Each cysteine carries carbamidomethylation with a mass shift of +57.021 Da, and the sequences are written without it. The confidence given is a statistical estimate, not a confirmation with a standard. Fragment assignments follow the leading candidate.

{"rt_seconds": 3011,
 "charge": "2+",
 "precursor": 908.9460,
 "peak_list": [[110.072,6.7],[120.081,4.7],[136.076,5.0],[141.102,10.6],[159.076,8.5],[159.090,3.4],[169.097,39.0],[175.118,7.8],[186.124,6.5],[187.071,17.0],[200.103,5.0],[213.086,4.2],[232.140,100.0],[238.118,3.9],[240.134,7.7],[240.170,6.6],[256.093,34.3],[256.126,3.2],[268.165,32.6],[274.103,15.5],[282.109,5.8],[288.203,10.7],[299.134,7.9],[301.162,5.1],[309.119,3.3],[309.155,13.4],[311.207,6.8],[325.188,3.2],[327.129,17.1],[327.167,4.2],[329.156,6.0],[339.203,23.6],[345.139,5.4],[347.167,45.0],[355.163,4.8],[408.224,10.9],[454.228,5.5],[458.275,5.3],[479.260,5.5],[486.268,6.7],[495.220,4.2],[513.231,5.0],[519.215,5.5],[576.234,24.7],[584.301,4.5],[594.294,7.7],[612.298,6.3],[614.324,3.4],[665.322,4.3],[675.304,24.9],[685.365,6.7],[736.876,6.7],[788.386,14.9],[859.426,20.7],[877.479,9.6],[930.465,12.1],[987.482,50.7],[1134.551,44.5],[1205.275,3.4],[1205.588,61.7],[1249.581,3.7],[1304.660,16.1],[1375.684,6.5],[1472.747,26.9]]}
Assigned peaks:
m/z 120.081: imm. F
m/z 141.102: int. AP-CO
m/z 159.076: a2
m/z 169.097: int. AP
m/z 175.118: y1
m/z 187.071: b2
m/z 200.103: int. GAA
m/z 232.140: y2
m/z 240.134: int. APA
m/z 256.093: b3-H2O
m/z 268.165: int. PAV
m/z 274.103: b3
m/z 327.129: b4-H2O
m/z 327.167: int. SAPA
m/z 329.156: y3-H2O
m/z 339.203: int. APAV
m/z 345.139: b4
m/z 347.167: y3
m/z 486.268: int. PAVAF
m/z 495.220: b6-H2O
m/z 513.231: b6
m/z 519.215: y5
m/z 576.234: y6
m/z 584.301: a7
m/z 612.298: b7
m/z 665.322: b8-H2O
m/z 675.304: y7
m/z 736.876: y16(2+)
m/z 788.386: y8
m/z 859.426: y9
m/z 930.465: y10
m/z 987.482: y11
m/z 1134.551: y12
m/z 1205.588: y13
m/z 1304.660: y14
m/z 1375.684: y15
m/z 1472.747: y16
Candidates:
  GESAPAVAFGAAIVGGDN(+0.98)GR | 99%
PTMs: deamidation on N18
Molecular formula: C77H121N23O28
Monoisotopic mass: 1815.8751 Da
Mass error: +1.3 ppm
Matched intensity: 82%
Bond coverage: 17 of 19
Neutral mass: 1815.877 Da

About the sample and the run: enzyme=trypsin. Instrument used: Q Exactive. Fragmentation used: HCD.